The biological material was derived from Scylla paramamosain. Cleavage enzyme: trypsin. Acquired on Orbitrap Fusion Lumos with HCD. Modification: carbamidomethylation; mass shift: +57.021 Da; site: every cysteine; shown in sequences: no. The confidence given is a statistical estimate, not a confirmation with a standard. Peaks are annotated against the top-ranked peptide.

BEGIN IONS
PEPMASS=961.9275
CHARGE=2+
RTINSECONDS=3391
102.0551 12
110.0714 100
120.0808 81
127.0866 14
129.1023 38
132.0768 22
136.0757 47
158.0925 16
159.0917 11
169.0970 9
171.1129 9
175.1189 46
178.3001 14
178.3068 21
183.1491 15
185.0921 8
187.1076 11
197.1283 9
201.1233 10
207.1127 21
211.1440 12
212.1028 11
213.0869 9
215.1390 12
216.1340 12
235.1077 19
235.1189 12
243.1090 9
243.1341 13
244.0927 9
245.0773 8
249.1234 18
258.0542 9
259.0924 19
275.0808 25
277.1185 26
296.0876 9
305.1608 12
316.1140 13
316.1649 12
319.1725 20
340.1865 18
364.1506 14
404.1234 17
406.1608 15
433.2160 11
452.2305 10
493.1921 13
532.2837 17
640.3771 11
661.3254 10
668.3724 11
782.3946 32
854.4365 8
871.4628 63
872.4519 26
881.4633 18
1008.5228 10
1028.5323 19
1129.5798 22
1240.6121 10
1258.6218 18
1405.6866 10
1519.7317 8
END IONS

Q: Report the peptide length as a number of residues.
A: Length: 16 residues.

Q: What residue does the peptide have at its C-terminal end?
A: Arginine, R.

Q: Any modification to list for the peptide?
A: Negative.

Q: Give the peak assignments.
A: {"175.12": "y1", "782.39": "y7", "881.46": "y8", "1028.53": "y9", "1129.58": "y10", "1258.62": "y11", "1405.69": "y12", "1519.73": "y13", "275.08": "b2", "404.12": "b3", "158.09": "y1-NH3", "305.16": "y2-NH3", "452.23": "y3-NH3", "1240.61": "y11-H2O", "258.05": "b2-NH3", "243.11": "GNA internal", "102.06": "immonium E", "120.08": "immonium F"}

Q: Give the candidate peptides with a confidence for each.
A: NCENFETFVGNAAFFR
P(correct): 99%
Runners-up: n/a

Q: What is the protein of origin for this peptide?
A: Tyrosinase copper-binding domain-containing protein (O3P69_004988, A0AAW0UDF1), residues 108 to 123 (other genes whose proteins hold it: 1).

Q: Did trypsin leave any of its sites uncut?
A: Missed cleavages: none.